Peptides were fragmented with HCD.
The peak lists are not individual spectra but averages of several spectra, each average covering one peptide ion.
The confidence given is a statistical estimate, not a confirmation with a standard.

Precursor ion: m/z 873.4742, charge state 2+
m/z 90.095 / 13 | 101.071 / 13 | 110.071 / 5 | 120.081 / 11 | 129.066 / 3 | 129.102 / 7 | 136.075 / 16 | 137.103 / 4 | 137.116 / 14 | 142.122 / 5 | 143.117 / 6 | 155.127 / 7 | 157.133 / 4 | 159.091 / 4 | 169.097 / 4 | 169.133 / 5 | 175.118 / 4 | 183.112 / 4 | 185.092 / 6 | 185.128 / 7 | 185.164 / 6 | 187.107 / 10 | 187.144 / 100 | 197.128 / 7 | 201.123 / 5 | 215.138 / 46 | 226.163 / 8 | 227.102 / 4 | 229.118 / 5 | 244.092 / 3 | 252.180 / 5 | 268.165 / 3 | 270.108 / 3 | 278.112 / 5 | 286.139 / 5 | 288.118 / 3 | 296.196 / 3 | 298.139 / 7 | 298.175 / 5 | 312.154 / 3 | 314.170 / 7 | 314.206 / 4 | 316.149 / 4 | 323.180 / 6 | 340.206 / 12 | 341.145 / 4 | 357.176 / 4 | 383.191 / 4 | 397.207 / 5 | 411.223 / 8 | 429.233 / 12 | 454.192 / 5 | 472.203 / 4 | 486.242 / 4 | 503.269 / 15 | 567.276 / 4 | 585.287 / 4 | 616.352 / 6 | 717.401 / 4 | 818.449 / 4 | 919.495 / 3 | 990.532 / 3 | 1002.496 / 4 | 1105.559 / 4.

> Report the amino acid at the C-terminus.
That is lysine (K).

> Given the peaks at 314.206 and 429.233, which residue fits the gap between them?
For a gap of 115.027, the match is aspartate (D), with residue mass 115.027.

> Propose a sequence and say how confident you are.
TIVDVLDATTTLYNAK[Label:13C(6)15N(2)] (high)

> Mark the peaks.
187.144 -> a2, 215.138 -> b2, 136.075 -> Imm-Y, 503.269 -> y4, 137.116 -> y1-H2O, 340.206 -> y3, 429.233 -> b4, 411.223 -> b4-H2O, 226.163 -> y2, 155.127 -> y1, 197.128 -> b2-H2O, 314.170 -> int(VDV), 323.180 -> y3-NH3, 616.352 -> y5, 278.112 -> int(YN), 229.118 -> int(LD), 201.123 -> int(LD-CO), 717.401 -> y6, 1105.559 -> y10, 314.206 -> b3, 486.242 -> y4-NH3, 818.449 -> y7, 270.108 -> int(DAT-H2O), 919.495 -> y8, 296.196 -> b3-H2O, 990.532 -> y9, 288.118 -> int(DAT)

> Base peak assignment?
At m/z 187.144: a2, corresponding to the first 2 residues (TI), charge 1+, minus CO.

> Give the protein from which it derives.
Outer membrane protein TolC (tolC, P02930), residues 390 to 405.